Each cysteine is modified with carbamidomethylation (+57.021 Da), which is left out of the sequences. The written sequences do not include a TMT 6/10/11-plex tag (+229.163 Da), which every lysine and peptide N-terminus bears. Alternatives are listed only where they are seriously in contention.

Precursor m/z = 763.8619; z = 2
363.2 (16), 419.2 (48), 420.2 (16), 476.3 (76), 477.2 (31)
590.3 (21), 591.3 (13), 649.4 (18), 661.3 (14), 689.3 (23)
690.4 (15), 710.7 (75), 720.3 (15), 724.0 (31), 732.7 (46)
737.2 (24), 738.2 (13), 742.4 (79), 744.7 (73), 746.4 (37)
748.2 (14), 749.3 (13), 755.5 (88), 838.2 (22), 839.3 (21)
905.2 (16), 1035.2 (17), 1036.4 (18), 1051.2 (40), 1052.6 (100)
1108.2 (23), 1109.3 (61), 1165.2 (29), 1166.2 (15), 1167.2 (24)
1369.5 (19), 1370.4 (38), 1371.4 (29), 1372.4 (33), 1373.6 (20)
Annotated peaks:
* 363.2 = y3
* 476.3 = b2
* 477.2 = b2 M+1
* 590.3 = b3
* 661.3 = a4
* 689.3 = b4
* 720.3 = y7-17
* 737.2 = y7
* 738.2 = y7 M+1
* 838.2 = y8
* 1051.2 = y10
Best candidate: MDNVTGGMETSR
Confidence: 99%
Intensity explained: 22%
Bond coverage: 5 of 11
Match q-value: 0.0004
From protein: Collectin-12 (COLEC12, Q5KU26)
Organism: Homo sapiens
Observed mass: 1525.709 Da

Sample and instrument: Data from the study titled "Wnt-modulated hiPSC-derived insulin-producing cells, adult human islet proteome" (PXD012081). The sample comes from Homo sapiens. Sample details: run type: fraction series; material: hiPSC-derived pancreatic endocrine cells and adult pancreatic islets (mixed in TMT pool); extract: basic pH reversed-phase peptide fraction. Enzyme: trypsin. The spectra come from Orbitrap Fusion, and fragmentation was by CID. Fragment m/z values are accurate only to about 0.5.